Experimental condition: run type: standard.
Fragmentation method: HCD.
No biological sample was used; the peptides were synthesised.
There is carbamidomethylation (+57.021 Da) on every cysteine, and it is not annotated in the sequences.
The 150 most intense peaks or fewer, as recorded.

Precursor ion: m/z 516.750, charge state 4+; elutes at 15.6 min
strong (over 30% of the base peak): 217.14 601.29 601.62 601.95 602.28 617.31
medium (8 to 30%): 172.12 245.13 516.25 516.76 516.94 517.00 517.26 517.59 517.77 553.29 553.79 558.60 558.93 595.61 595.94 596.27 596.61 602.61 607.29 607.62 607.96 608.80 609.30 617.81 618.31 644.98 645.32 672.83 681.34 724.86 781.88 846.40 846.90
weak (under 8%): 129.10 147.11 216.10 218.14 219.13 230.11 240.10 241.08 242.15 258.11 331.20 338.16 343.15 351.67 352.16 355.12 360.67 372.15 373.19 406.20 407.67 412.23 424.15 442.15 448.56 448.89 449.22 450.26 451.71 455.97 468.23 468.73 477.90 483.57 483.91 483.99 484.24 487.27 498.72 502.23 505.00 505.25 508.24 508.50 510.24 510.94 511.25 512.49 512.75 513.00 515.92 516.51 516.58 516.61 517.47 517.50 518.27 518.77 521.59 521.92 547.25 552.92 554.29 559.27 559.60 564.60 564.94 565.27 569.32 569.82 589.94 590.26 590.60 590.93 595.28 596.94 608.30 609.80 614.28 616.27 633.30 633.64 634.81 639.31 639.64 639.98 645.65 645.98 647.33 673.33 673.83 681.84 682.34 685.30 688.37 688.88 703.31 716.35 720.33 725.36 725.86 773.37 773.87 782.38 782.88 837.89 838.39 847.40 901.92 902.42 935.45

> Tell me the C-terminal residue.
The residue is lysine (K).

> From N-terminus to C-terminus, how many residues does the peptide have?
It contains 17 residues.

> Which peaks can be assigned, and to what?
147.11 y_1 +K, 331.20 y_3 +PS, 647.33 y_5 +CR, 935.45 y_7 +CK, 468.23 y_7^2, 553.29 y_9^2 +AV, 617.31 y_10^2 +Q, 681.34 y_11^2 +Q, 724.86 y_12^2 +S, 483.57 y_12^3, 781.88 y_13^2 +N, 521.59 y_13^3, 846.40 y_14^2 +E, 564.60 y_14^3, 607.29 y_15^3 +Q, 644.98 y_16^3 +I, 483.99 y_16^4, 245.13 b_2 +MI, 373.19 b_3 +Q, 502.23 b_4 +E, 616.27 b_5 +N, 703.31 b_6 +S, 129.10 y_1-H2O, 608.30 y_10-H2O^2, 608.80 y_10-NH3^2, 672.83 y_11-NH3^2, 716.35 y_12-NH3^2, 773.37 y_13-NH3^2, 837.89 y_14-NH3^2, 901.92 y_15-NH3^2, 685.30 b_6-H2O, 217.14 a_2, 512.49 prec-NH3^4, 216.10 internal SQ, 230.11 internal QE-CO, 240.10 internal QE-H2O, 242.15 internal IQ, 258.11 internal QE, 372.15 internal QEN, 218.14 a_2+i, 468.73 y_7^2+i, 483.91 y_12^3+i, 484.24 y_16^4+i, 512.75 prec-NH3^4+i, 513.00 prec-NH3^4+2i, 521.92 y_13^3+i, 553.79 y_9^2+i, 554.29 y_9^2+2i, 564.94 y_14^3+i, 565.27 y_14^3+2i, 607.62 y_15^3+i, 607.96 y_15^3+2i, 609.30 y_10-NH3^2+i, 609.80 y_10-NH3^2+2i, 617.81 y_10^2+i, 618.31 y_10^2+2i, 645.32 y_16^3+i, 645.65 y_16^3+2i, 645.98 y_16^3+3i, 673.33 y_11-NH3^2+i, 673.83 y_11-NH3^2+2i, 681.84 y_11^2+i, 682.34 y_11^2+2i, 725.36 y_12^2+i, 725.86 y_12^2+2i, 773.87 y_13-NH3^2+i, 782.38 y_13^2+i, 782.88 y_13^2+2i, 838.39 y_14-NH3^2+i, 846.90 y_14^2+i, 847.40 y_14^2+2i, 902.42 y_15-NH3^2+i

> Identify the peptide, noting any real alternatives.
MIQENSQQAVCKCRPSK (firm)